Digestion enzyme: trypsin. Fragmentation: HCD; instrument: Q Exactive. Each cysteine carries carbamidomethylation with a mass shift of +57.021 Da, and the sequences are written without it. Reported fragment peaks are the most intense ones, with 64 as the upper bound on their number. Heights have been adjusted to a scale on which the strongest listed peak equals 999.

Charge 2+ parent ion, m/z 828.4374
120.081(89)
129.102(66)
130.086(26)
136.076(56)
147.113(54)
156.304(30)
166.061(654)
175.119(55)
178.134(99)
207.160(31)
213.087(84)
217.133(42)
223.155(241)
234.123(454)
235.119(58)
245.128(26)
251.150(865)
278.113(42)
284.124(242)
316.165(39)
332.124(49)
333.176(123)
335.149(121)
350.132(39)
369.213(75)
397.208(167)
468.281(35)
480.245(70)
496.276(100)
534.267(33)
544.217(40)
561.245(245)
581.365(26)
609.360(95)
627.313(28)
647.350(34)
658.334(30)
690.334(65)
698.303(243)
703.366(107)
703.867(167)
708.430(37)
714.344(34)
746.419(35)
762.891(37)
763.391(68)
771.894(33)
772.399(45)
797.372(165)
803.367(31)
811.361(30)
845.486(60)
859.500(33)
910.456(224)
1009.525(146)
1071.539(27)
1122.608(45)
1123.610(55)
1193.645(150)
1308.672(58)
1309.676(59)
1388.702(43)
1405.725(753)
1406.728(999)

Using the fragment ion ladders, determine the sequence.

The neutral mass of the precursor (m/z 828.4374, 2+) is 1654.860 Da.

For the y series, read from the C-terminus and start from water plus a proton (19.018):
y1 175.119: +156.101 = R
y2 335.149: +160.030 = C(+57.02)
y4 561.245: +226.096 = a gap (could be E + P, in either order)
y5 698.303: +137.058 = H
y6 797.372: +99.069 = V
y7 910.456: +113.084 = L/I
y8 1009.525: +99.069 = V
y9 1122.608: +113.083 = L/I
y10 1193.645: +71.037 = A
y11 1308.672: +115.027 = D
y12 1405.725: +97.053 = P
Difference between MH+ and the last y ion: 250.14 = a gap (could be H + L/I, in either order)

The b ladder begins at 1.007 (a proton) and is read from the N-terminus:
b2 251.150: +250.143 = a gap (could be H + L/I, in either order)
b(n) 534.267: +283.117 = a gap (could be P + W, in either order)
b(n) 647.350: +113.083 = L/I
b(n) 746.419: +99.069 = V
b(n) 859.500: +113.081 = L/I

From these steps alone: <250.143>PDALVLVH<226.096>CR. L stands for leucine or isoleucine, which have the same mass.

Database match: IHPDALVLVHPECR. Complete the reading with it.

250.143: IH, 250.143 by calculation
226.096: PE, 226.095 by calculation
Total: 1654.861 Da calculated, 1654.860 Da from the precursor.

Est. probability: 99%
Fragment ions:
175.119: y1
213.087: int(PD)
223.155: a2
235.119: int(HP)
251.150: b2
284.124: int(PDA)
335.149: y2
397.208: int(PDAL)
496.276: int(PDALV)
534.267: b5
544.217: y4-NH3
561.245: y4
609.360: int(PDALVL)
647.350: b6
698.303: y5
703.366: y12²⁺
703.867: y12²⁺ M+1
746.419: b7
762.891: y13-H2O²⁺
763.391: y13-H2O²⁺ M+1
771.894: y13²⁺
772.399: y13²⁺ M+1
797.372: y6
859.500: b8
910.456: y7
1009.525: y8
1122.608: y9
1123.610: y9 M+1
1193.645: y10
1308.672: y11
1309.676: y11 M+1
1388.702: y12-NH3
1405.725: y12
1406.728: y12 M+1